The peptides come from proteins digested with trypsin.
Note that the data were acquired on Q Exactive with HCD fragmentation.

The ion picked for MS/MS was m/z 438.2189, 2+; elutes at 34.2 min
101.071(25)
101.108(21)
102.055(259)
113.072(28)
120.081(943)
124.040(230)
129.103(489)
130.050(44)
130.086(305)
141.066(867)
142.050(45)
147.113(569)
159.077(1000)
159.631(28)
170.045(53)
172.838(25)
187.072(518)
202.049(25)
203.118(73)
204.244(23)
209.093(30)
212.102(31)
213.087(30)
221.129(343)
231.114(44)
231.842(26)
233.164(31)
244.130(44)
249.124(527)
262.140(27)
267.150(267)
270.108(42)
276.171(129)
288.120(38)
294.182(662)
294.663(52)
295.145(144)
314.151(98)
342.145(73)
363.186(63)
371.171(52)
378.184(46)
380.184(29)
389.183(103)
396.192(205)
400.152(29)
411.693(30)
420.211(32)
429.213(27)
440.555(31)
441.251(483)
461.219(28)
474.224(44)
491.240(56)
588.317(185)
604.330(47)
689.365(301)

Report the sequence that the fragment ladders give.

Neutral precursor mass: 874.423 Da, from m/z 438.2189 at charge 2+.

y series, read from the C-terminus, beginning at water plus a proton (19.018):
y1 147.113: +128.095 = K
y2 294.182: +147.069 = F
y3 441.251: +147.069 = F
y4 588.317: +147.066 = F
y5 689.365: +101.048 = T
Last y ion to whole peptide (MH+): 186.07 = a gap that could be W, or A + D, or E + G

Beginning at a proton (1.007), read the b ions from the N-terminus:
b(n) 187.072: +186.065 = a gap that could be W, or A + D, or E + G
b(n) 288.120: +101.048 = T

Reading, N- to C-terminus: [186.065 Da]TFFFK (unresolved stretches are given as masses).

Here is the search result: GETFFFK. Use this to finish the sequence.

GE weighs 186.064, for the gap of 186.065.
Calculated mass 874.423 Da; observed 874.423 Da.

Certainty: very high
What each peak is:
m/z 101.108: imm. K
m/z 102.055: imm. E
m/z 120.081: imm. F
m/z 129.103: y1-H2O
m/z 130.086: y1-NH3
m/z 147.113: y1
m/z 159.077: a2
m/z 187.072: b2
m/z 221.129: int. TF-CO
m/z 231.114: int. TF-H2O
m/z 249.124: int. TF
m/z 267.150: int. FF-CO
m/z 270.108: b3-H2O
m/z 276.171: y2-H2O
m/z 288.120: b3
m/z 294.182: y2
m/z 294.663: y4^2+
m/z 295.145: int. FF
m/z 378.184: int. TFF-H2O
m/z 396.192: int. TFF
m/z 429.213: precursor-H2O^2+
m/z 441.251: y3
m/z 588.317: y4
m/z 689.365: y5